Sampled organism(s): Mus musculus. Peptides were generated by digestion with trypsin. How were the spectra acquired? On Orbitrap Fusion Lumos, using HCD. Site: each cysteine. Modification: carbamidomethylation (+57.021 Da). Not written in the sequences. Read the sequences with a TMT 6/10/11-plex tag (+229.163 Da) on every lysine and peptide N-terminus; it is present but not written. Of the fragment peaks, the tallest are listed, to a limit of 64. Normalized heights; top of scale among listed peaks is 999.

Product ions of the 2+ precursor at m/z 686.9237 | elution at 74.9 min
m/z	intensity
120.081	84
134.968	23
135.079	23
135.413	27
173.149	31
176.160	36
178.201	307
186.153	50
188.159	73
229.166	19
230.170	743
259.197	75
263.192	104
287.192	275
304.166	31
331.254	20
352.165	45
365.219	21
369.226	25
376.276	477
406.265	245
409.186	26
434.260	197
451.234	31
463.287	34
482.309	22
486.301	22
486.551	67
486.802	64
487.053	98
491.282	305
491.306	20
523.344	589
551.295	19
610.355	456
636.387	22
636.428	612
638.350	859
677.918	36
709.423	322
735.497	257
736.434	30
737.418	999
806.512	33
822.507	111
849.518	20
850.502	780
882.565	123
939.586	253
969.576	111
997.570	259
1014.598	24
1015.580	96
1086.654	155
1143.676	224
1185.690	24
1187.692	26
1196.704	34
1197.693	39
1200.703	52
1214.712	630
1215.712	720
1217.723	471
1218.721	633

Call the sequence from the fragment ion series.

The precursor at m/z 686.9237, charge 2+, has a neutral mass of 1371.833 Da.

The y ladder begins at 19.018 (water plus a proton) and is read from the C-terminus:
y1 376.276: +357.258 = K(+229.16)
y2 523.344: +147.068 = F
y3 636.428: +113.084 = L/I
y4 735.497: +99.069 = V
y5 882.565: +147.068 = F
y6 939.586: +57.021 = G
y7 1086.654: +147.068 = F
Step from the last y ion to MH+: 286.19 = G with the terminal +229.16

b ions in order from the N-terminus, measured from a proton (1.007):
b1 287.192: +286.185 = G with the terminal +229.16
b2 434.260: +147.068 = F
b3 491.282: +57.022 = G
b4 638.350: +147.068 = F
b5 737.418: +99.068 = V
b6 850.502: +113.084 = L/I
b7 997.570: +147.068 = F
How far from the last b ion to MH+ minus water? 357.26 = K(+229.16)

Assigned peptide GFGFVLFK, theoretical mass 1371.832 Da. Note that the steps do not separate L from I.

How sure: near certain, 99%
Peak assignments:
- 120.08: immonium F
- 230.17: intact tag
- 259.20: a1
- 287.19: b1
- 304.17: internal GFV
- 352.17: internal FGF
- 376.28: y1
- 406.27: a2
- 434.26: b2
- 451.23: internal FGFV
- 463.29: a3
- 491.28: b3
- 523.34: y2
- 610.36: a4
- 636.43: y3
- 638.35: b4
- 677.92: prec-H2O++
- 709.42: a5
- 735.50: y4
- 737.42: b5
- 822.51: a6
- 850.50: b6
- 882.57: y5
- 939.59: y6
- 969.58: a7
- 997.57: b7
- 1086.65: y7